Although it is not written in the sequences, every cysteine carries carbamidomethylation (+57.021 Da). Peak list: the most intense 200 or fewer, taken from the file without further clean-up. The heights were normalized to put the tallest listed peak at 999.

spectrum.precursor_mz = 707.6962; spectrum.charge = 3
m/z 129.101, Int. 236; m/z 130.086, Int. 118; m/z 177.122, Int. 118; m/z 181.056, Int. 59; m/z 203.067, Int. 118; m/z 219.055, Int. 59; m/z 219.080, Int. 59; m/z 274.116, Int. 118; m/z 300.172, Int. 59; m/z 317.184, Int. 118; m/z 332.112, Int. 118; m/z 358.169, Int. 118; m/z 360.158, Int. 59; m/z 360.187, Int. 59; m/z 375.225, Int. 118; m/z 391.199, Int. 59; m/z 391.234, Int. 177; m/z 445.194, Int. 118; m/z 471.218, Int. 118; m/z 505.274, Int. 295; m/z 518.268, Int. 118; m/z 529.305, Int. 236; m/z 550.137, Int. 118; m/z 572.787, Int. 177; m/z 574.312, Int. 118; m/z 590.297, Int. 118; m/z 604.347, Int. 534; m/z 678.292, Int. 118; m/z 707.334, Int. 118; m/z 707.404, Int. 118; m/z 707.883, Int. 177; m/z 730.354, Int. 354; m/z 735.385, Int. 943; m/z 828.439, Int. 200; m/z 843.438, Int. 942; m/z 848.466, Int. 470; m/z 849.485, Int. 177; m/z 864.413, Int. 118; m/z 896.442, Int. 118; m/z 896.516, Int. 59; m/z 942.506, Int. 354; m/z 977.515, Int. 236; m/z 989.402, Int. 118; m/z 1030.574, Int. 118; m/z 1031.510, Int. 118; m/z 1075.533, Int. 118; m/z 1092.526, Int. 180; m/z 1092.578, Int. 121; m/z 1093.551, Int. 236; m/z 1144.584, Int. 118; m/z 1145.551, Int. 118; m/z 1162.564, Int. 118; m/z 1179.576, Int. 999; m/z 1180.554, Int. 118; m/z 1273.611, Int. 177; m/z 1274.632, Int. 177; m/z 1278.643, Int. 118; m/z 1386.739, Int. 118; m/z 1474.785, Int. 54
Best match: KIMDQGGLVSDEIMVNMIK (high, 99%)
Mods: none
Chemical formula: C90H157N23O29S3
Monoisotopic mass: 2120.0680 Da
Precursor error: -0.6 ppm
Intensity explained: 59%
Bonds covered: 10 of 18
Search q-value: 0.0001
Order taken from the database: K1-G7, M17-K19
Fragment matches:
* 129.10 = y1-H2O+
* 130.09 = y1-NH3+
* 203.07 = internal SD
* 360.16 = internal IMD
* 391.23 = y3+
* 445.19 = internal SDEI
* 505.27 = y4+
* 572.79 = b11++
* 590.30 = y10++
* 604.35 = y5+
* 730.35 = b7+
* 735.39 = y6+
* 843.44 = b8+
* 848.47 = y7+
* 942.51 = b9+
* 977.52 = y8+
* 1092.53 = y9+
* 1179.58 = y10+
* 1273.61 = b12+
* 1278.64 = y11+

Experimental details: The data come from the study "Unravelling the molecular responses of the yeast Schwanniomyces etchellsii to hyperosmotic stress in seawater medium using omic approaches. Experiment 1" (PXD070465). Sample details: organism: Schwanniomyces etchellsii; strain: CECT 11406; material: yeast cells. The proteins were cleaved with trypsin. Spectra were acquired on TripleTOF 6600+.